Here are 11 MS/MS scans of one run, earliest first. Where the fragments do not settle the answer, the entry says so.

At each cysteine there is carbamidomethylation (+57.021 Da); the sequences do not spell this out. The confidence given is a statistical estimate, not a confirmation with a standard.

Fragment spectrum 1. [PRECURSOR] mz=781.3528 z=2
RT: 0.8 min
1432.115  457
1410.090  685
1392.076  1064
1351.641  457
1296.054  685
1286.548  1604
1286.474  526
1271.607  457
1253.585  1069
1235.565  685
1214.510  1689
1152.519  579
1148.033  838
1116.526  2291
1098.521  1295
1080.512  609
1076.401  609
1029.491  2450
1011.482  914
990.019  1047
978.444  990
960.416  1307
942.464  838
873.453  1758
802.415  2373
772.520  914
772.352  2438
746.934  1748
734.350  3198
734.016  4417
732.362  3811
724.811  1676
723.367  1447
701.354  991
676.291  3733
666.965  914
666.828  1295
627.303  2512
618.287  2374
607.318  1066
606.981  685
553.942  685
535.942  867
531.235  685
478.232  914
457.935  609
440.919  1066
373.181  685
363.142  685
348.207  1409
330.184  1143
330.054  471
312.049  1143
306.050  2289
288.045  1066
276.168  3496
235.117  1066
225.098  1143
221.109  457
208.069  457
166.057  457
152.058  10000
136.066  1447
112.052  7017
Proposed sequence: IPHSSS[Phospho]APNLSDTR, probability 0.90 or IPHSS[Phospho]SAPNLSDTR, probability 0.05
Modifications: phosphorylation on S6
Formula: C61H101N20O26P
Assigned peaks, taking the likeliest candidate:
276.168  y2
348.207  b3
373.181  y3-H2O
478.232  y4
627.303  y12-H3PO4^2+
676.291  y12^2+
724.811  y13^2+
732.362  prec-H3PO4^2+
772.352  prec-H2O^2+
802.415  y7
873.453  y8
942.464  y9-H3PO4
1029.491  y10-H3PO4
1116.526  y11-H3PO4
1214.510  y11
1253.585  y12-H3PO4
1286.548  b12

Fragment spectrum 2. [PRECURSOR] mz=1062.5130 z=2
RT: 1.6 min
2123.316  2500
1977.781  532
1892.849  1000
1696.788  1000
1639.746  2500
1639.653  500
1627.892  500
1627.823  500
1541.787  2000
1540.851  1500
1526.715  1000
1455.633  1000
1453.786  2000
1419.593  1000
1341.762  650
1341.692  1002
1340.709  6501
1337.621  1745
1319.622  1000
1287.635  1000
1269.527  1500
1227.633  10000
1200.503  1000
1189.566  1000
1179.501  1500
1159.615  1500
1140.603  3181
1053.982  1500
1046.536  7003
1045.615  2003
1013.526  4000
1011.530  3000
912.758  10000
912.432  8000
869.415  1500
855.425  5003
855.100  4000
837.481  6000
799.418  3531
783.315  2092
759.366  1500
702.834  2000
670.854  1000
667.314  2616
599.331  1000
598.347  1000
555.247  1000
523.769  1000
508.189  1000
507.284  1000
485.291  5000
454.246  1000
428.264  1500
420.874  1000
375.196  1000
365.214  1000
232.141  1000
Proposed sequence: S[Phospho]LSESSIISESSPAALGPVGR, probability 0.90 or SLS[Phospho]ESSIISESSPAALGPVGR, probability 0.05
Modifications: phosphorylation on S1
Formula: C86H147N24O36P
Assigned peaks, taking the likeliest candidate:
232.141  y2
428.264  y4
454.246  y10-NH3^2+
485.291  y5
598.347  y6
670.854  y14^2+
799.418  b8-H3PO4
837.481  y9
1011.530  y11
1013.526  prec-H3PO4^2+
1053.982  prec-NH3^2+
1140.603  y12
1189.566  b12-H3PO4
1200.503  b11
1227.633  y13
1269.527  b12-H2O
1340.709  y14
1341.692  y14 iso1
1453.786  y15
1455.633  b14
1526.715  b15
1540.851  y16
1541.787  b16-H3PO4
1627.892  y17
1639.746  b16
1696.788  b17
1892.849  b19

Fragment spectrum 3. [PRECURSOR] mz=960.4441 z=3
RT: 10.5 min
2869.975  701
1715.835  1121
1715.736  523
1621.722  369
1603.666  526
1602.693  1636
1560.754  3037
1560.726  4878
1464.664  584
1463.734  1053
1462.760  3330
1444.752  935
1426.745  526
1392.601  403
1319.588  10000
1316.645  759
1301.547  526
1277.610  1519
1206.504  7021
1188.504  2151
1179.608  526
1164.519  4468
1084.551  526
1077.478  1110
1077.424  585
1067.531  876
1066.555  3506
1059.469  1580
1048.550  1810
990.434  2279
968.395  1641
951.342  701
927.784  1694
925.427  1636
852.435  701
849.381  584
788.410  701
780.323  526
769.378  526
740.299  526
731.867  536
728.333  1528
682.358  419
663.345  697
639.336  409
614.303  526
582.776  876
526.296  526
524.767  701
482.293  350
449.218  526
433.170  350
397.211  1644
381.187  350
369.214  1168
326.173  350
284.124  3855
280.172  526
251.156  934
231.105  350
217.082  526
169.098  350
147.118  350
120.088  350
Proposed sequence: HLESFNFDSEIPADLPVTSSS[Phospho]HELK, probability 0.50 or HLESFNFDSEIPADLPVTSS[Phospho]SHELK, probability 0.45
Assigned peaks, taking the likeliest candidate:
147.118  y1
169.098  int(PA)
217.082  int(ES)
251.156  b2
284.124  int(PAD)
326.173  int(DLP)
397.211  int(IPAD)
449.218  b4-H2O
526.296  y4
582.776  y10^2+
614.303  b5
639.336  y11^2+
682.358  y6-H3PO4
728.333  b6
731.867  y14-H3PO4^2+
769.378  y7-H3PO4
780.323  y6
788.410  y15-H3PO4^2+
849.381  y7-H2O
927.784  prec-H3PO4^3+
968.395  y8
990.434  b8
1059.469  b9-H2O
1066.555  y10-H3PO4
1067.531  y19-H2O^2+
1077.478  b9
1084.551  y20-H3PO4^2+
1164.519  y10
1179.608  y11-H3PO4
1188.504  b10-H2O
1206.504  b10
1277.610  y11
1301.547  b11-H2O
1319.588  b11
1392.601  y12
1462.760  y14-H3PO4
1463.734  y13
1560.726  y14
1602.693  b14
1715.835  b15

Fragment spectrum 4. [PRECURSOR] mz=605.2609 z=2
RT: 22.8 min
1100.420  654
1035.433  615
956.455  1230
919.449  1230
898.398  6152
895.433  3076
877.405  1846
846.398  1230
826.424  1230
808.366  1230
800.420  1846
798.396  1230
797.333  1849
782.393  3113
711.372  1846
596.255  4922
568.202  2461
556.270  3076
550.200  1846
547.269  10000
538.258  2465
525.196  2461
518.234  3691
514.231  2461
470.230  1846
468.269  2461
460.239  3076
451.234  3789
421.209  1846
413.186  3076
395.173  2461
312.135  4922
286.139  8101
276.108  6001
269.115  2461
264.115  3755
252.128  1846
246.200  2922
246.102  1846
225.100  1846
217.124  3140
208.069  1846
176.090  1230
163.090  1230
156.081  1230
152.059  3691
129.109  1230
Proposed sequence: SSHTTKPSS[Phospho]PT, probability 0.90
Modifications: phosphorylation on S9
Formula: C46H77N14O22P
Assigned peaks:
217.124  y2
225.100  int(SH)
286.139  y3-H3PO4
312.135  b3
395.173  b4-H2O
413.186  b4
470.230  y5-H3PO4
514.231  b5
518.234  y9^2+
550.200  y5-H2O
556.270  prec-H3PO4^2+
568.202  y5
596.255  prec-H2O^2+
797.333  y7
800.420  y8-H3PO4
808.366  b8-H2O
826.424  b8
895.433  b9-H3PO4
898.398  y8
1035.433  y9

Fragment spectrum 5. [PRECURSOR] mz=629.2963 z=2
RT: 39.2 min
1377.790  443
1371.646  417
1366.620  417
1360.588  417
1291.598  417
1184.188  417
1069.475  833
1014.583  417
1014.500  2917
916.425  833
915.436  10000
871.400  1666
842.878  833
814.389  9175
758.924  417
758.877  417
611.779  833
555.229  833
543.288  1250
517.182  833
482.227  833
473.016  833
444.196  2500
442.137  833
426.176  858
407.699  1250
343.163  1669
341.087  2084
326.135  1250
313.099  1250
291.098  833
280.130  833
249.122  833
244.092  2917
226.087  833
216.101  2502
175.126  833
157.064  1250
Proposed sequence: NEVTPY[Phospho]LVSR, probability 0.90
Modifications: phosphorylation on Y6
Formula: C52H85N14O20P
Assigned peaks:
216.101  a2
226.087  b2-H2O
244.092  b2
313.099  int(PY[Phospho]-CO)
326.135  b3-NH3
341.087  int(PY[Phospho])
343.163  b3
407.699  y6^2+
442.137  int(TPY[Phospho])
555.229  int(TPY[Phospho]L)
814.389  y6
915.436  y7
916.425  y7 iso1
1014.500  y8

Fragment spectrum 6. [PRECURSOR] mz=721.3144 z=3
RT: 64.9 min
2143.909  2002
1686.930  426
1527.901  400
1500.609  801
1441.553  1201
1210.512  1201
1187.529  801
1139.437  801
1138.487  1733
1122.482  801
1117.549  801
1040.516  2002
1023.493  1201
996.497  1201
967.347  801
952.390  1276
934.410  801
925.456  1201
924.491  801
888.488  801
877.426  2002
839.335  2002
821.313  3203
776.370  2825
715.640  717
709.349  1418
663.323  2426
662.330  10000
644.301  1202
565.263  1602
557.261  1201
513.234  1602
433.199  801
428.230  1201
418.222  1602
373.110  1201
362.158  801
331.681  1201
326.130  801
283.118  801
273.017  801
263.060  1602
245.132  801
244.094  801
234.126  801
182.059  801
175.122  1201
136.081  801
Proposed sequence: RTTS[Phospho]EPSLADM[Oxidation]TNPFGGER, probability 0.55 or RTT[Phospho]SEPSLADM[Oxidation]TNPFGGER, probability 0.20 or RT[Phospho]TSEPSLADM[Oxidation]TNPFGGER, probability 0.20
Assigned peaks, taking the likeliest candidate:
175.122  y1
244.094  int(GGE)
245.132  int(PF)
428.230  b4-H3PO4
557.261  b5-H3PO4
565.263  y5
644.301  y6-H2O
662.330  y6
663.323  y6 iso1
715.640  prec-NH3^3+
776.370  y7
821.313  b7-H2O
839.335  b7
877.426  y8
925.456  b9-H3PO4
934.410  b8-H2O
952.390  b8
1040.516  b10-H3PO4
1122.482  y10-NH3
1138.487  b10
1139.437  y10
1187.529  b11-H3PO4
1210.512  y11
1500.609  b13

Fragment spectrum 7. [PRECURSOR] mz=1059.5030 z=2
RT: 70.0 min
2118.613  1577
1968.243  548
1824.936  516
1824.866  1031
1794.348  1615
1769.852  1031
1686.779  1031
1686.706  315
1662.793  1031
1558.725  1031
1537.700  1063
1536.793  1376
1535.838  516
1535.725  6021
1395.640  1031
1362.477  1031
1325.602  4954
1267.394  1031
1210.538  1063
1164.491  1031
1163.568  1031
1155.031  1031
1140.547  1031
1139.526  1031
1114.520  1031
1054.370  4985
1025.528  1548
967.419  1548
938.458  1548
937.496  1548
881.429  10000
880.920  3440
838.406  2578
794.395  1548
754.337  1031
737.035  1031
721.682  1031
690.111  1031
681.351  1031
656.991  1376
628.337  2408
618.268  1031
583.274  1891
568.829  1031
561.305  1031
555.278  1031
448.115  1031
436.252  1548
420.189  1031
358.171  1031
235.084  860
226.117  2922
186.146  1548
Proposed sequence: DELPQPIDADSVNYQTANK, probability 0.90
Modifications: none
Formula: C90H140N24O35
Assigned peaks:
358.171  b3
436.252  int(LPQP)
555.278  a5
561.305  y5
583.274  b5
838.406  y7
880.920  y16^2+
937.496  y8
1139.526  y10
1140.547  y10 iso1
1163.568  b11-H2O
1164.491  b11-NH3
1210.538  y11
1325.602  y12
1535.725  y14
1769.852  b16-NH3

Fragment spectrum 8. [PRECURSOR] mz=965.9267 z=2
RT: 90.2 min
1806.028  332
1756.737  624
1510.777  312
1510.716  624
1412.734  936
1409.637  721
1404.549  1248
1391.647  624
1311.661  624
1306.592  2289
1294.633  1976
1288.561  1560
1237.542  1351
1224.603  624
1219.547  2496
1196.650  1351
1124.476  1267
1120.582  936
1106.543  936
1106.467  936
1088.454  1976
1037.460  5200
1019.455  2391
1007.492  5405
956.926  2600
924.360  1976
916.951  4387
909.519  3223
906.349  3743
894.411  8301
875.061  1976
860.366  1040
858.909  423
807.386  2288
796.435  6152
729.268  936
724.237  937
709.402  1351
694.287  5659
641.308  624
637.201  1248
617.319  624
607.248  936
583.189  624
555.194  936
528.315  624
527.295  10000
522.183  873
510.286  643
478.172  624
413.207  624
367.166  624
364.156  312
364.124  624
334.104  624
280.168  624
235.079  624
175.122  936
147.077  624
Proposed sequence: SGEM[Oxidation]TDSSLLSIS[Phospho]PPSAR, probability 0.95
Modifications: oxidation on M4 and phosphorylation on S13
Formula: C75H128N21O34PS
Assigned peaks:
175.122  y1
334.104  int(GEM[Oxidation])
413.207  y4-NH3
510.286  y5-NH3
522.183  b5
527.295  y5
637.201  b6
694.287  y6
709.402  y7-H3PO4
724.237  b7
796.435  y8-H3PO4
807.386  y7
860.366  b9-CH4SO
894.411  y8
906.349  b9-H2O
909.519  y9-H3PO4
916.951  prec-H3PO4^2+
924.360  b9
956.926  prec-H2O^2+
1007.492  y9
1019.455  b10-H2O
1037.460  b10
1106.467  b11-H2O
1120.582  y10
1124.476  b11
1196.650  y12-H3PO4
1219.547  b12-H2O
1237.542  b12
1294.633  y12
1306.592  b13-H3PO4
1311.661  y13-H3PO4
1391.647  y13-H2O
1404.549  b13
1409.637  y13
1412.734  y14-H3PO4
1510.716  y14
1756.737  b17

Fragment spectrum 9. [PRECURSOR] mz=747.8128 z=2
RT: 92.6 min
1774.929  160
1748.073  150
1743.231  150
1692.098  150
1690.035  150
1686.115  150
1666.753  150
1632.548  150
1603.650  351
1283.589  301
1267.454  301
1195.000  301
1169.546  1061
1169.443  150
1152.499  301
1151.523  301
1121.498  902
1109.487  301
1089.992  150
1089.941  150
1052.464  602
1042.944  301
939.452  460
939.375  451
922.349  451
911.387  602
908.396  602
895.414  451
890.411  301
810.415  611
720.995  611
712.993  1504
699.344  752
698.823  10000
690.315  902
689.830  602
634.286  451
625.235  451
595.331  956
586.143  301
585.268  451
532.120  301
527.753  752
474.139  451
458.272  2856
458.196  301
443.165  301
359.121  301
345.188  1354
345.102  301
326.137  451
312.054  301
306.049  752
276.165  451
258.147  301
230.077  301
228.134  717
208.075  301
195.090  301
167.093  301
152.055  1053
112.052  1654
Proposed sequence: LNDDENTHIS[Phospho]TR, probability 0.90 or LNDDENTHIST[Phospho]R, probability 0.05
Modifications: phosphorylation on S10
Formula: C56H92N19O27P
Assigned peaks, taking the likeliest candidate:
228.134  b2
230.077  int(ND)
276.165  y2
326.137  b3-NH3
345.102  int(NDD)
345.188  y3-H3PO4
359.121  int(DEN)
443.165  y3
458.196  b4
458.272  y4-H3PO4
474.139  int(NDDE)
527.753  y9-H3PO4^2+
585.268  y10-H3PO4^2+
595.331  y5-H3PO4
625.235  y10-H2O^2+
698.823  prec-H3PO4^2+
810.415  y7-H3PO4
890.411  y7-H2O
908.396  y7
911.387  a8
922.349  b8-NH3
939.375  b8
939.452  y8-H3PO4
1052.464  b9
1121.498  b10-H3PO4
1169.546  y10-H3PO4
1283.589  y11-H3PO4

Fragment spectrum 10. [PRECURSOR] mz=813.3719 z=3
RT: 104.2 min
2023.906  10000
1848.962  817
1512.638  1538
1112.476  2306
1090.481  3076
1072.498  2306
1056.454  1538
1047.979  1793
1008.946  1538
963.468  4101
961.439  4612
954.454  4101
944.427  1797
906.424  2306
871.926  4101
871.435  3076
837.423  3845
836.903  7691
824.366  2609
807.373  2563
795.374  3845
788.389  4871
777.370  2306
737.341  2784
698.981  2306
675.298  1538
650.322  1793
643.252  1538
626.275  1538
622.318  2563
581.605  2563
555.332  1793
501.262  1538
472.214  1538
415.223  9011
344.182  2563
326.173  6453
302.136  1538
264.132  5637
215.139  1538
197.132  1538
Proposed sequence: ITEAPSS[Phospho]PPQFLEHSDGLNYR, probability 0.95 or ITEAPS[Phospho]SPPQFLEHSDGLNYR, probability 0.05
Modifications: phosphorylation on S7
Formula: C104H157N28O38P
Assigned peaks, taking the likeliest candidate:
197.132  b2-H2O
215.139  b2
302.136  int(TEA)
326.173  b3-H2O
344.182  b3
415.223  b4
472.214  y8-H2O^2+
622.318  y5
698.981  y18^3+
737.341  y6
788.389  y13^2+
807.373  prec-H2O^3+
824.366  y7
836.903  y14^2+
871.435  y15-H3PO4^2+
871.926  y15-H3PO4^2+ iso1
944.427  y8-NH3
961.439  y8
963.468  y17-H3PO4^2+
1047.979  y18^2+
1072.498  y9-H2O
1090.481  y9
1112.476  y19^2+
2023.906  y17

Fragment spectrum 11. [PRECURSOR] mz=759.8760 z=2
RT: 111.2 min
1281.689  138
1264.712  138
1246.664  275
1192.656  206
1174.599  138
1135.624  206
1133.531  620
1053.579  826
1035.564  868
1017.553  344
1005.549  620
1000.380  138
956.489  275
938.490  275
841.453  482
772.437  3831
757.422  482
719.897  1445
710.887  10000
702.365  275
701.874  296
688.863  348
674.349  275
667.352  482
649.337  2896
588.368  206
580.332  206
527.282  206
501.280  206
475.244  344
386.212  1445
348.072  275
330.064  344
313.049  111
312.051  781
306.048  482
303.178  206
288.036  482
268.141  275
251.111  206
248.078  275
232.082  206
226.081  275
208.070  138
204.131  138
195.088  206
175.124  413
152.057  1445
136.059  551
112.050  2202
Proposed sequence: TQRPPS[Phospho]PSLTAQR, probability 0.95
Modifications: phosphorylation on S6
Formula: C60H104N21O23P
Assigned peaks:
175.124  y1
303.178  y2
386.212  b3
475.244  y4
580.332  b5
588.368  y5
649.337  b6-H3PO4
710.887  prec-H3PO4^2+
772.437  y7
841.453  y8-H3PO4
938.490  y9-H3PO4
1035.564  y10-H3PO4
1133.531  y10
1246.664  b12-H3PO4

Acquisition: Source species: Arabidopsis thaliana. The study examines how the Raf-like kinases Raf36 and Raf22, which act downstream of SnRK2 kinases, shape abscisic acid (ABA) signalling in Arabidopsis. Phosphoproteomes of wild-type and raf22raf36-1 double mutant plants were compared to find proteins phosphorylated downstream of these kinases. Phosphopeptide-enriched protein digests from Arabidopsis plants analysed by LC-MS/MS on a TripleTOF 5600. Digestion of the proteins employed trypsin. Instrument: TripleTOF 5600.